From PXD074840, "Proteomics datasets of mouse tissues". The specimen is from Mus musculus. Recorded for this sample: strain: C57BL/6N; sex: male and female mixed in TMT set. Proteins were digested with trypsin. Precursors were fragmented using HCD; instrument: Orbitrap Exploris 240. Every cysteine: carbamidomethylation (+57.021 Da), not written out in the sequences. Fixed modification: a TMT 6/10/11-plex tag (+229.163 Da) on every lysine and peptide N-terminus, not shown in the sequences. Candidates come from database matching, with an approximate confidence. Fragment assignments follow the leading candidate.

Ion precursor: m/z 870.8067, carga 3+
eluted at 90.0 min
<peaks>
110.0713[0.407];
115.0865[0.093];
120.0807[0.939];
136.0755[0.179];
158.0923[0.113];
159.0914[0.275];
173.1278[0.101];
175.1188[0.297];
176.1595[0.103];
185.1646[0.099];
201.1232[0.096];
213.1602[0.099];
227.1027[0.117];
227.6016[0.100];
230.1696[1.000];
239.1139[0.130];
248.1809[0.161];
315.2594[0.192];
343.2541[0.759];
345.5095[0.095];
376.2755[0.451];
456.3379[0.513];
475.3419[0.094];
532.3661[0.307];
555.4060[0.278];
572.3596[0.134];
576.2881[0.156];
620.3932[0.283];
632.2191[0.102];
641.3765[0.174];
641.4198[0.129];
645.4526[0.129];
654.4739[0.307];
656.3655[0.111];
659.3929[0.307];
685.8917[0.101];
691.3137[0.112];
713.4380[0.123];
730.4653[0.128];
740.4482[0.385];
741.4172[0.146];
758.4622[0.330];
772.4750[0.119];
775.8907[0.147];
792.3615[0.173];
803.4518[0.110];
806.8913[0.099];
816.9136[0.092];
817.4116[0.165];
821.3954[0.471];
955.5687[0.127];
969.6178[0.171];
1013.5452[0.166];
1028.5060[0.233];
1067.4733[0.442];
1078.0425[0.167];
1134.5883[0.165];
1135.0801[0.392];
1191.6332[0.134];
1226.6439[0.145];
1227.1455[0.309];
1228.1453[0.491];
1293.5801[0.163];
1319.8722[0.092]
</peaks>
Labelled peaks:
ion	m/z
immonium F	120.0807
y1-NH3	158.0923
immonium W	159.0914
y1	175.1188
cleaved tag	230.1696
a1	315.2594
b1	343.2541
b2	456.3379
b3	555.4060
b4	654.4739
b12^2+	772.4750
y13^2+	821.3954
b7	969.6178
y17^2+	1028.5060
y8	1067.4733
y18^2+	1078.0425
y19^2+	1134.5883
y19^2+ iso1	1135.0801
y10-NH3	1293.5801
Best candidate: LIVVLSDAFLSRPWCSQSFR (prob. 90%)
Modifications: only the fixed ones; Theoretical neutral mass: 2609.3991 Da; Precursor error: -0.3 ppm; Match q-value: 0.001; Organism: Mus musculus; Measured neutral mass: 2609.398 Da